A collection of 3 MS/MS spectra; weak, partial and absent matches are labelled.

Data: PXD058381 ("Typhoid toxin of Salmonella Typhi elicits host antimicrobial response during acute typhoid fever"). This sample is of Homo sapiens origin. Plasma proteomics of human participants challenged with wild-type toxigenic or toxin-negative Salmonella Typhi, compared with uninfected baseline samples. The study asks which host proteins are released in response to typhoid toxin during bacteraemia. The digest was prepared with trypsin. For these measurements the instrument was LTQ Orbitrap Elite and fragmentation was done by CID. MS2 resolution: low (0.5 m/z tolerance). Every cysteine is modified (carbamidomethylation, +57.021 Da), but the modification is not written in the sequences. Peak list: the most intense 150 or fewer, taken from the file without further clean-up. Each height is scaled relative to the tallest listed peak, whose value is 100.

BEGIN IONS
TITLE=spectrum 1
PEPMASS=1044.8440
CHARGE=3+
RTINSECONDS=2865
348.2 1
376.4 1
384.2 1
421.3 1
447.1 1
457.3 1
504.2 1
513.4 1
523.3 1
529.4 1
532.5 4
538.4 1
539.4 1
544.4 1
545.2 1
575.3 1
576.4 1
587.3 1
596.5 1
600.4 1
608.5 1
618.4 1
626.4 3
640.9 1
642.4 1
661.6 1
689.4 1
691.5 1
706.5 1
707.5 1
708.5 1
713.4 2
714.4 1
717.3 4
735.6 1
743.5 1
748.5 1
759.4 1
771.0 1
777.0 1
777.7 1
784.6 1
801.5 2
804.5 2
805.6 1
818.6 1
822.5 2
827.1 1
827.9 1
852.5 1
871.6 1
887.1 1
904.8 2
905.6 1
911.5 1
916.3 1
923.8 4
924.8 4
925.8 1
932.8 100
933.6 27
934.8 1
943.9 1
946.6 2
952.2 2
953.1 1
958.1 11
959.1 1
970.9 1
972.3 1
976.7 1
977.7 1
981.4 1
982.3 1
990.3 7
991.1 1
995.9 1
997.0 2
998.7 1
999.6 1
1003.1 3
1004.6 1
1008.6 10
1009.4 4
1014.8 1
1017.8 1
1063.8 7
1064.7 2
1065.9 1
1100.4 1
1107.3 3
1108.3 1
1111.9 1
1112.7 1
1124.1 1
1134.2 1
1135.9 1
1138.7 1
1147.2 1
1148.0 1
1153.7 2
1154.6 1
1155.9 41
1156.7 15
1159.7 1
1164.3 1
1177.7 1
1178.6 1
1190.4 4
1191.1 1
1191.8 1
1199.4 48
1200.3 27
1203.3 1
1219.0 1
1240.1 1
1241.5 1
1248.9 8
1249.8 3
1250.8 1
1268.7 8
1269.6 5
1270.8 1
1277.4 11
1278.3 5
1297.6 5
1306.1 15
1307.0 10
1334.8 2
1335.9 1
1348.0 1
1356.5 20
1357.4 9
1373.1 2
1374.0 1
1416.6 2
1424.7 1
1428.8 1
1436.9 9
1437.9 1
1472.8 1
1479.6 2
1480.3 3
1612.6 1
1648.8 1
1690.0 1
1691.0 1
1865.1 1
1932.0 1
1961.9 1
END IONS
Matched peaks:
  932.8 y17++
  1199.4 y22++
  1155.9 y21++
  1356.5 y26++
  1306.1 y25++
  1277.4 y24++
  958.1 y27+++
  1436.9 y27++
  1268.7 b12+ or y24-H2O++
  1063.8 y10+
  532.5 y10++
  717.3 b7-H2O+
  904.8 y26+++
  1064.7 y10+ isotope
  1153.7 b11+
  822.5 b8+
  1154.6 b11+ isotope
Possible peptides:
1. FLCTGGVSPYADPN(+0.98)TCRGDSGGPLIVHKR: good
Chemical formula: C134H210N40O43S2
Share of listed intensity explained: 52%
Species: Homo sapiens
Neutral mass: 3131.510 Da

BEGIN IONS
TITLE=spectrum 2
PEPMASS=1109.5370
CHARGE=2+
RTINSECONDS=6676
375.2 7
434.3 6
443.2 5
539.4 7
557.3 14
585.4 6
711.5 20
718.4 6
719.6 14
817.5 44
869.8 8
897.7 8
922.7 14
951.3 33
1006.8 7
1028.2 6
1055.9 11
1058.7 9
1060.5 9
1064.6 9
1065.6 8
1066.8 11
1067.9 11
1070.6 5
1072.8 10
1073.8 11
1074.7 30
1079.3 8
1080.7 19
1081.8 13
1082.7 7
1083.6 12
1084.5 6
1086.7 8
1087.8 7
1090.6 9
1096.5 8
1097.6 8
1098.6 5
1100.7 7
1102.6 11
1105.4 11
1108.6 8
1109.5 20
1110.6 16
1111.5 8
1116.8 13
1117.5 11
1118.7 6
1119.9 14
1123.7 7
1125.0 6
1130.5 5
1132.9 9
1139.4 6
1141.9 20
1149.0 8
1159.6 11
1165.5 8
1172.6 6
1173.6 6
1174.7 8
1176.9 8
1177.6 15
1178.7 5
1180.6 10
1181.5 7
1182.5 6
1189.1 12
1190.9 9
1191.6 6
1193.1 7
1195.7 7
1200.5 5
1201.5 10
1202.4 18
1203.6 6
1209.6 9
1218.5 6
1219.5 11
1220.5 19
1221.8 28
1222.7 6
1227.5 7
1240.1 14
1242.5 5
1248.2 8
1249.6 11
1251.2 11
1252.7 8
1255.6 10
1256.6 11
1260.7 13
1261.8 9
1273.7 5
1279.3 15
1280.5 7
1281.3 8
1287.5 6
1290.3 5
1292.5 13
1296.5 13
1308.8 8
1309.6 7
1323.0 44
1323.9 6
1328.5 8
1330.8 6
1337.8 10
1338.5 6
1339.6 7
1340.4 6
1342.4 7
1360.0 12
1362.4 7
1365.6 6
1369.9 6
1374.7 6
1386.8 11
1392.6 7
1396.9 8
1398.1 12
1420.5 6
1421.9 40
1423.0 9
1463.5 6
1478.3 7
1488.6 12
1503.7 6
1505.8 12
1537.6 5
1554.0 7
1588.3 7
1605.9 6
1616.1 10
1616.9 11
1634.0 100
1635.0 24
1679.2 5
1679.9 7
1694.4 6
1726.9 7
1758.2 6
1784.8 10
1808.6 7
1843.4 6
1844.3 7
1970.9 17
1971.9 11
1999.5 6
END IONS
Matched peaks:
  1634.0 y14+
  1323.0 y11+
  817.5 y14++
  1421.9 y12+
  951.3 y17++
  1074.7 y9+
  1221.8 y10+
  1635.0 y14+ isotope
  711.5 y12++
  1970.9 b17+
  922.7 y16++
  719.6 y6+
  557.3 a5+
  1386.8 b12+
  1971.9 b17+ isotope
  1616.9 y14-NH3+
  1255.6 b11-H2O+
  1423.0 y12+ isotope
  1100.7 parent-H2O++
  375.2 b3+
  585.4 b5+
  1222.7 y10+ isotope
  1323.9 y11+ isotope
  434.3 y4+
  1273.7 b11+
Possible peptides:
1. (+27.99)-CEGPIPDVTFELLREGETK: good
Chemical formula: C96H152N24O34S
Share of listed intensity explained: 32%
Species: Homo sapiens
Neutral mass: 2217.059 Da

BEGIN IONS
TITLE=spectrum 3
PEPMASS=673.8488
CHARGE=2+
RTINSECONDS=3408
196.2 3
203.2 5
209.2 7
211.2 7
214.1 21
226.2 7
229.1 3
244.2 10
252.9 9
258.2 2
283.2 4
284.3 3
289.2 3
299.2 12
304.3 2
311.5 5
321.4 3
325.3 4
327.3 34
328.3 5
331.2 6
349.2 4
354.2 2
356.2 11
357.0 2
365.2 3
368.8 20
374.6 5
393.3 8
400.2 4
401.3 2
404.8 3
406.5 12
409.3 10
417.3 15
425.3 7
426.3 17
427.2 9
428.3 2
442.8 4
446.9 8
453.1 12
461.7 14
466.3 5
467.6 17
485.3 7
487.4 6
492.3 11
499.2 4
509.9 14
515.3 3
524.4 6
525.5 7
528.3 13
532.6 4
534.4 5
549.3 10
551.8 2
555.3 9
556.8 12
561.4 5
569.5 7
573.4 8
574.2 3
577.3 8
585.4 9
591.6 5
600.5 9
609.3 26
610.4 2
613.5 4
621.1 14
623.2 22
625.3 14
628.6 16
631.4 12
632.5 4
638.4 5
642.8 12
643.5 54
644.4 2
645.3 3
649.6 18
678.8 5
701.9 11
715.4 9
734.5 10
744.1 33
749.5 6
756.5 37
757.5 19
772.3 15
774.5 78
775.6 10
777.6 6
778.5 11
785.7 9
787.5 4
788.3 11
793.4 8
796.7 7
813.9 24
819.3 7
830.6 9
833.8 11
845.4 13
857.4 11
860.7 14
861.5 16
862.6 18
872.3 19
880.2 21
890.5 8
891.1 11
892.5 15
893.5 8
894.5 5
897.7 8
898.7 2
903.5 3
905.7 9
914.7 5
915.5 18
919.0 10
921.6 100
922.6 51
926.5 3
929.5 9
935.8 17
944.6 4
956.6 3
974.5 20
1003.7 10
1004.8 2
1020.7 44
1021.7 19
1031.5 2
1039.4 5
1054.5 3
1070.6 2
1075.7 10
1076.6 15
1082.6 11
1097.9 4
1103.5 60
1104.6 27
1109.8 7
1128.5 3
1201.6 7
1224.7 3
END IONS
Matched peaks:
  921.6 y7+
  774.5 y6+
  1103.5 b9+
  643.5 y5+
  922.6 y7+ isotope
  1020.7 y8+
  327.3 b3+
  1104.6 b9+ isotope
  214.1 b2+
  974.5 b8+
  1021.7 y8+ isotope
  426.3 b4+
  244.2 y2+
  409.3 b4-NH3+
  775.6 y6+ isotope
  573.4 b5+
  226.2 y2-H2O+
  956.6 b8-H2O+
  196.2 b2-H2O+
  903.5 y7-H2O+
  644.4 y5+ isotope
Possible peptides:
1. (+27.99)-GQIVFMNREPK: fair
Neutral mass: 1345.683 Da